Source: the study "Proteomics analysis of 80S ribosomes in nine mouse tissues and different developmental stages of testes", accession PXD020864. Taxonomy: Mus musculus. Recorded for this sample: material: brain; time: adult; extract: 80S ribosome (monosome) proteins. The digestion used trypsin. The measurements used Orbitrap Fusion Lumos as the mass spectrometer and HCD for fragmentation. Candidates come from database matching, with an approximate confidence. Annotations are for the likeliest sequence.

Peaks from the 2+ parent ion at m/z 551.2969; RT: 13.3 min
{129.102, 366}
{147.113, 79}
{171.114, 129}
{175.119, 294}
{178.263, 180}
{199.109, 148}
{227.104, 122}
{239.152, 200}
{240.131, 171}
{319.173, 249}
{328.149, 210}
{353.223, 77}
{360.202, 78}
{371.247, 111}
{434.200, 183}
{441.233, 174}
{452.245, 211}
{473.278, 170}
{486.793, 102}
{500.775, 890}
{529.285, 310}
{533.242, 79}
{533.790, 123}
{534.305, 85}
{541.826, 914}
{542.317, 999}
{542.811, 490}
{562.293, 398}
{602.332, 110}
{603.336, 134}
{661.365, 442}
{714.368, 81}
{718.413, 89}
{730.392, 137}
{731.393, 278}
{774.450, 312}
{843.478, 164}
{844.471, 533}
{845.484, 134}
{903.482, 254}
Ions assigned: {"175.12": "y1", "319.17": "y3", "434.20": "y4", "562.29": "y5", "661.37": "y6", "774.45": "y7", "903.48": "y8", "452.25": "y8^2+", "500.78": "y9^2+", "199.11": "b2", "328.15": "b3", "441.23": "b4", "171.11": "a2"}
Possible sequences:
- TPELVKDGSR, 0.99
Elemental formula: C46H80N14O17
Theoretical neutral mass: 1100.5826 Da
Mass error: -3.0 ppm
Intensity explained: 38%
Backbone bonds with an ion: 8 of 9
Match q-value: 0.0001
Observed mass: 1100.579 Da